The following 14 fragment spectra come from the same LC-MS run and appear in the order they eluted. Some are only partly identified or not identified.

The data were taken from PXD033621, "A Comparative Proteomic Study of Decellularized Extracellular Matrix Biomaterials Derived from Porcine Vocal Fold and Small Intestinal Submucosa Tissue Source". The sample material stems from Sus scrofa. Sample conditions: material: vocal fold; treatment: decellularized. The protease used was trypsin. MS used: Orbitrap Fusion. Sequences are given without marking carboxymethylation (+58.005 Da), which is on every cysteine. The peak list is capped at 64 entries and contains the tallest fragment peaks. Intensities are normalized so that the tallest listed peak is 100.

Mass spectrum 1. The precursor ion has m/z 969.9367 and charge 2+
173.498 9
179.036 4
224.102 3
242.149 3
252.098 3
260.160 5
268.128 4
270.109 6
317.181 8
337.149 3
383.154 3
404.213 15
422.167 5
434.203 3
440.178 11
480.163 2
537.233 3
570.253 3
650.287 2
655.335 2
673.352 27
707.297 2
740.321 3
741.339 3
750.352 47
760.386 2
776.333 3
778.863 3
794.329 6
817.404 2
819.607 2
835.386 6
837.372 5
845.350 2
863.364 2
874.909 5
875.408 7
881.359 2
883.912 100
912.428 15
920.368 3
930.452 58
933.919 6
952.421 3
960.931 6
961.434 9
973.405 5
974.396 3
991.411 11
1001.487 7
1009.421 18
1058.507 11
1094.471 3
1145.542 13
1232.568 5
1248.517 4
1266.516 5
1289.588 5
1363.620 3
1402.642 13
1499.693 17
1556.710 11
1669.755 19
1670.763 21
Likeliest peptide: no peptide assigned

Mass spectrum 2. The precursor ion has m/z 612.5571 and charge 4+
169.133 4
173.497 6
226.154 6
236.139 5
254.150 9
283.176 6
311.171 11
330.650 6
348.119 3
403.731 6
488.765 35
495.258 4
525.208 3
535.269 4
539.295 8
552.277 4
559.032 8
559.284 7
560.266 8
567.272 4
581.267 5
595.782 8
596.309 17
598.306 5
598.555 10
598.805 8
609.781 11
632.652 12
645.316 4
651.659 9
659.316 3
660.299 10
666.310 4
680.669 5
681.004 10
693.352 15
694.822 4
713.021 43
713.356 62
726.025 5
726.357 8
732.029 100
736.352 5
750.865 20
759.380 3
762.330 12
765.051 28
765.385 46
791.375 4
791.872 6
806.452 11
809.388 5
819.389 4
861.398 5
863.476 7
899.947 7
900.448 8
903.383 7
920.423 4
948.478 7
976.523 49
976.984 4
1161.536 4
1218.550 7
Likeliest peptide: not identified

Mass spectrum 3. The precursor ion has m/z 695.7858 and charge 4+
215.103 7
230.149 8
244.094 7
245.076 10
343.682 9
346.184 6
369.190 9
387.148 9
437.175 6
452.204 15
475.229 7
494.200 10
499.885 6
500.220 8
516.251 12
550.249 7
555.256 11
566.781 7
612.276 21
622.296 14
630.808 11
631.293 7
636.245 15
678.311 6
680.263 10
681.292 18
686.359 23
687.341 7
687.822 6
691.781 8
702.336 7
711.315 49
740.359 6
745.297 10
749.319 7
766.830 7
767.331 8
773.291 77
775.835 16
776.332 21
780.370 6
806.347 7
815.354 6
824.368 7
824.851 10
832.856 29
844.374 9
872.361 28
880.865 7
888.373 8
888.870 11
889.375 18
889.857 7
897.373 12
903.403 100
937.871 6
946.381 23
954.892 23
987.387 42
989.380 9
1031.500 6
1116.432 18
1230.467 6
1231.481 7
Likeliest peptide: RPDGEGCVDENECQTKPGICENGR
Est. probability: 99%
Calculated mass: 2779.1120 Da
Peak labels: 215.10 = internal-VD, 230.15 = internal-TK, 244.09 = internal-EN, 245.08 = internal-DE, 346.18 = y3, 369.19 = b3, 387.15 = b7++, 452.20 = y8++, 475.23 = y4, 494.20 = b9++, 516.25 = y9++, 555.26 = b5, 566.78 = y10++, 612.28 = b6, 622.30 = y11-NH3++, 630.81 = y11++, 636.25 = y5, 680.26 = b12++, 711.32 = y12++, 745.30 = a7, 749.32 = y6, 766.83 = y13-H2O++, 767.33 = y13-NH3++, 773.29 = b7, 775.84 = y13++, 776.33 = y13++ M+1, 806.35 = y7, 832.86 = y14++, 872.36 = b8, 888.37 = y15-H2O++, 888.87 = y15-NH3++, 889.38 = y15-NH3++ M+1, 897.37 = y15++, 903.40 = y8, 946.38 = y16-NH3++, 954.89 = y16++, 987.39 = b9, 1031.50 = y9, 1116.43 = b10, 1230.47 = b11

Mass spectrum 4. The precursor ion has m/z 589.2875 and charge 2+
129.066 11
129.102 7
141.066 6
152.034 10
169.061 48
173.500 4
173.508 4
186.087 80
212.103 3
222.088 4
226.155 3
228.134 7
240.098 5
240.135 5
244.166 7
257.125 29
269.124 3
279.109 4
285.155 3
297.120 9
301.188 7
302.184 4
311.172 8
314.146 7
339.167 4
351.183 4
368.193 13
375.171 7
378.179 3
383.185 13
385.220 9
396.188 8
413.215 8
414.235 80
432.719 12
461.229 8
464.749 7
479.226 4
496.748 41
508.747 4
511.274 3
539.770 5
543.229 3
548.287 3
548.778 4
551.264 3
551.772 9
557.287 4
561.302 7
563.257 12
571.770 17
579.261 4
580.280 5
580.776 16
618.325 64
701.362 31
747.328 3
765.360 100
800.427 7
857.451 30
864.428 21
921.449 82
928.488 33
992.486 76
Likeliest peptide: not identified

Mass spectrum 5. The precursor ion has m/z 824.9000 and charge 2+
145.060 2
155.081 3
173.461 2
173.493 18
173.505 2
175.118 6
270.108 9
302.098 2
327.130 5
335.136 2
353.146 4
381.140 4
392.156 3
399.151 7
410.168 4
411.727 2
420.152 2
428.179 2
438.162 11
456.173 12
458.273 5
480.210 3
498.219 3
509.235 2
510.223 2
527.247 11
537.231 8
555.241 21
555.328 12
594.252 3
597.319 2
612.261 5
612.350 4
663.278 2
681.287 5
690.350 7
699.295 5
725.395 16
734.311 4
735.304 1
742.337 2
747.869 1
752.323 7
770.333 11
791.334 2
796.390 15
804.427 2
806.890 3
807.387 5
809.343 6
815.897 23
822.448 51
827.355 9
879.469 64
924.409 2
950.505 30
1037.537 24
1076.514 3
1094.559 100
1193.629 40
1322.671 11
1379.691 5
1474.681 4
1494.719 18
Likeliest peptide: not identified

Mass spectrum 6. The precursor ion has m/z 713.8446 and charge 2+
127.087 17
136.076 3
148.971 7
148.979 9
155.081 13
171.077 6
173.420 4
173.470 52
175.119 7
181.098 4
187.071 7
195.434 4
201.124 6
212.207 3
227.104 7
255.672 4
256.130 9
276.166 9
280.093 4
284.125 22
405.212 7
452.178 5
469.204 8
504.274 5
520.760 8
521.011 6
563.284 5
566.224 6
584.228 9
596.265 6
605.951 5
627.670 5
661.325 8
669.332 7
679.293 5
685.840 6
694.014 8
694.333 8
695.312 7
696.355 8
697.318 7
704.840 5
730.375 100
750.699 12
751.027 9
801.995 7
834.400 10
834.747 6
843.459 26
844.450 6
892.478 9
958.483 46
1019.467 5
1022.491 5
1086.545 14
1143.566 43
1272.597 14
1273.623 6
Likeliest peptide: GPEGQDLPEVETR
Est. probability: 99%
Calculated mass: 1425.6736 Da
Peak labels: 127.09 = a2, 155.08 = b2, 175.12 = y1, 187.07 = internal-EG, 227.10 = internal-PE, 256.13 = a3, 276.17 = y2, 284.13 = b3, 405.21 = y3, 452.18 = b5-NH3, 469.20 = b5, 504.27 = y4, 563.28 = y10-H2O++, 566.22 = b6-H2O, 584.23 = b6, 697.32 = b7, 704.84 = prec-H2O++, 730.38 = y6, 843.46 = y7, 958.48 = y8, 1022.49 = b10, 1086.55 = y9, 1143.57 = y10, 1272.60 = y11

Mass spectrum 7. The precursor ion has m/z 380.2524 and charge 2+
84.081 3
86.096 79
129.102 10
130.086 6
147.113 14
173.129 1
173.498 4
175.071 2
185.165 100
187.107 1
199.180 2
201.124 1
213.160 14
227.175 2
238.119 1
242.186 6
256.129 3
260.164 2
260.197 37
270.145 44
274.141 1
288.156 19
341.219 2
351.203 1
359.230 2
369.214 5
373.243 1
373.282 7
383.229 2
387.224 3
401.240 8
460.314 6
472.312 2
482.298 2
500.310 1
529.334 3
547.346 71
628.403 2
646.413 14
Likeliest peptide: LVSSILK
Est. probability: 95%
Calculated mass: 758.4902 Da
Peak labels: 84.08 = K-NH3 immonium, 86.10 = L/I immonium, 129.10 = y1-H2O, 130.09 = y1-NH3, 147.11 = y1, 173.13 = internal-SI-CO, 175.07 = internal-SS, 185.17 = a2, 187.11 = internal-VS, 199.18 = internal-IL-CO, 201.12 = internal-SI, 213.16 = b2, 227.18 = internal-IL, 242.19 = y2-H2O, 256.13 = internal-VSS-H2O, 260.20 = y2, 270.15 = internal-SSI-H2O, 274.14 = internal-VSS, 288.16 = internal-SSI, 359.23 = a4, 369.21 = b4-H2O, 373.28 = y3, 387.22 = b4, 401.24 = internal-SSIL, 460.31 = y4, 472.31 = a5, 482.30 = b5-H2O, 500.31 = b5, 529.33 = y5-H2O, 547.35 = y5, 628.40 = y6-H2O, 646.41 = y6

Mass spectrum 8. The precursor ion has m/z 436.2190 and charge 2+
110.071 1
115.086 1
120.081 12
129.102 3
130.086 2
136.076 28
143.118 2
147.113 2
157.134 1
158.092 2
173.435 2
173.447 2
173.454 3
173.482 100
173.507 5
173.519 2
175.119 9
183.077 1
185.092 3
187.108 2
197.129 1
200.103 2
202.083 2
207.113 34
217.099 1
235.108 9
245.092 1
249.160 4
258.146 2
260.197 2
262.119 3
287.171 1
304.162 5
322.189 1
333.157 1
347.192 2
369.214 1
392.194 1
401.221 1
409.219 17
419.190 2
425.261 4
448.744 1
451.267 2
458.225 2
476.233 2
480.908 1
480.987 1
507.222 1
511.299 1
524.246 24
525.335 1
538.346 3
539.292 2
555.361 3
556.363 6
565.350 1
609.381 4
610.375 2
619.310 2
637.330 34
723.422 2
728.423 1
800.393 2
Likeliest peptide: AYIDSFR
Est. probability: 98%
Calculated mass: 870.4236 Da
Peak labels: 120.08 = F immonium, 136.08 = Y immonium, 158.09 = y1-NH3, 175.12 = y1, 207.11 = a2, 217.10 = b2-H2O, 235.11 = b2, 322.19 = y2, 392.19 = y3-NH3, 409.22 = y3, 507.22 = y4-NH3, 524.25 = y4, 637.33 = y5, 800.39 = y6

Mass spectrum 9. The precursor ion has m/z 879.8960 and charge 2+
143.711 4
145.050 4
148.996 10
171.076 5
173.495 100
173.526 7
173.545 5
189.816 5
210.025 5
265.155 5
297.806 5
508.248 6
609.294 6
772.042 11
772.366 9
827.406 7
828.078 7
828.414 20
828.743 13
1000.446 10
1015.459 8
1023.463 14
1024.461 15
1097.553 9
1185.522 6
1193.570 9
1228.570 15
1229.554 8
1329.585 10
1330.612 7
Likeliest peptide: VGSDATSQQEFTSCLK
Est. probability: 90%
Calculated mass: 1757.7778 Da
Peak labels: 508.25 = y4, 609.29 = y5, 1228.57 = y10, 1329.59 = y11

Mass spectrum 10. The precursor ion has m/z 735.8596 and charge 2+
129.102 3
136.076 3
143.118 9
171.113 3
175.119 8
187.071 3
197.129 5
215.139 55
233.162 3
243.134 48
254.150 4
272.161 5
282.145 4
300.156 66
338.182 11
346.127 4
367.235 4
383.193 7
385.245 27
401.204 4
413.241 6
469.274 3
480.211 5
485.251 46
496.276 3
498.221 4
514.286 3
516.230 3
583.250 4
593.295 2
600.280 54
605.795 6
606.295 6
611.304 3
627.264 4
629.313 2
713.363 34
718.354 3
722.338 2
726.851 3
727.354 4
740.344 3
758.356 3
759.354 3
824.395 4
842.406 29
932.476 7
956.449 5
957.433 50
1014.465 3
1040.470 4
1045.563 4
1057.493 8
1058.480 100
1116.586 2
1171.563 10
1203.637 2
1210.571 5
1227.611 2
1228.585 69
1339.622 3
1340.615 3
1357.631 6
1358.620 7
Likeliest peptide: unknown

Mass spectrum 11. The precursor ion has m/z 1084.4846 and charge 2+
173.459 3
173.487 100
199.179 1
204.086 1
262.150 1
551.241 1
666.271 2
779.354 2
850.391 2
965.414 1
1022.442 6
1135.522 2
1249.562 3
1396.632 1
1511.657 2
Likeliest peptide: no confident match

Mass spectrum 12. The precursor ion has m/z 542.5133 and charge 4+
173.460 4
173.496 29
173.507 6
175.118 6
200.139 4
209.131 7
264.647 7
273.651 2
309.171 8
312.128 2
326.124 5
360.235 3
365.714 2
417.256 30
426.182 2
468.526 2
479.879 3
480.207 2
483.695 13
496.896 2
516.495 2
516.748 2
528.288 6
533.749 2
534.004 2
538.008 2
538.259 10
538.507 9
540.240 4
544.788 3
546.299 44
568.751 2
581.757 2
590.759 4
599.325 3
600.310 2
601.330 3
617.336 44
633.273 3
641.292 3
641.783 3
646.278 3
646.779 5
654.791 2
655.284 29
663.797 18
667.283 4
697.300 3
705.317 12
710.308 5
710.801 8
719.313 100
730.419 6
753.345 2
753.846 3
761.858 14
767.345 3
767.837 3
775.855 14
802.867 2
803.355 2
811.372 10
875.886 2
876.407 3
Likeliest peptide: no peptide assigned

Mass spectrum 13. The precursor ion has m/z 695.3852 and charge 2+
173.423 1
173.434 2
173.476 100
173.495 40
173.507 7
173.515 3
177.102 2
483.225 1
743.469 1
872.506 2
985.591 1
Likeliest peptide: GFEALEALEVALK
Est. probability: 90%
Calculated mass: 1388.7551 Da
Peak labels: 177.10 = a2, 743.47 = y7, 872.51 = y8, 985.59 = y9

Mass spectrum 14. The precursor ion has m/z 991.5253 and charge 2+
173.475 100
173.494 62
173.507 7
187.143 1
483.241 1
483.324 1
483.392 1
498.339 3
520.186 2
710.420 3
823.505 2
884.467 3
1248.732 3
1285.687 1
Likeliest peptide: TIPCFNPNTLLPDPLLR
Est. probability: 90%
Calculated mass: 1981.0343 Da
Peak labels: 187.14 = a2, 498.34 = y4, 710.42 = y6, 823.51 = y7, 884.47 = y15++, 1248.73 = y11